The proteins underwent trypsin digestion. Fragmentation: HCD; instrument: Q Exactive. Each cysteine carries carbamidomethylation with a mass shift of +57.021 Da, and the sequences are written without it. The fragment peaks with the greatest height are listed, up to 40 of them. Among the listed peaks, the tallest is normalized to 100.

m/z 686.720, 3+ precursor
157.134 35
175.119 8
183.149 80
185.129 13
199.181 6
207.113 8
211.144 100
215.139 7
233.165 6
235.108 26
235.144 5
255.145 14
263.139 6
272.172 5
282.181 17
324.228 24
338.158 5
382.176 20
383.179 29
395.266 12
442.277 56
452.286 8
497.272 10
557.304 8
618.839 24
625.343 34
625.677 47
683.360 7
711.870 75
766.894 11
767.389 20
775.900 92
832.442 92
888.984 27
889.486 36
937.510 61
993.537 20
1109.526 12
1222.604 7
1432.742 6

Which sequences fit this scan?
1. ALPLIQGESRPPIEDGLPR (99%)

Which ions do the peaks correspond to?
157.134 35 a2
175.119 8 y1
183.149 80 internal LP-CO
185.129 13 b2
199.181 6 ?
207.113 8 ?
211.144 100 internal LP
215.139 7 ?
233.165 6 ?
235.108 26 ?
235.144 5 ?
255.145 14 y2-NH3
263.139 6 ?
272.172 5 y2
282.181 17 b3
324.228 24 internal LPL
338.158 5 ?
382.176 20 ?
383.179 29 ?
395.266 12 b4
442.277 56 y4
452.286 8 internal PLIQ
497.272 10 y9++
557.304 8 y5
618.839 24 y11++
625.343 34 y17+++
625.677 47 y17+++ iso1
683.360 7 y12++
711.870 75 y13++
766.894 11 y14-H2O++
767.389 20 y14-NH3++
775.900 92 y14++
832.442 92 y15++
888.984 27 y16++
889.486 36 y16++ iso1
937.510 61 y17++
993.537 20 y9
1109.526 12 ?
1222.604 7 ?
1432.742 6 ?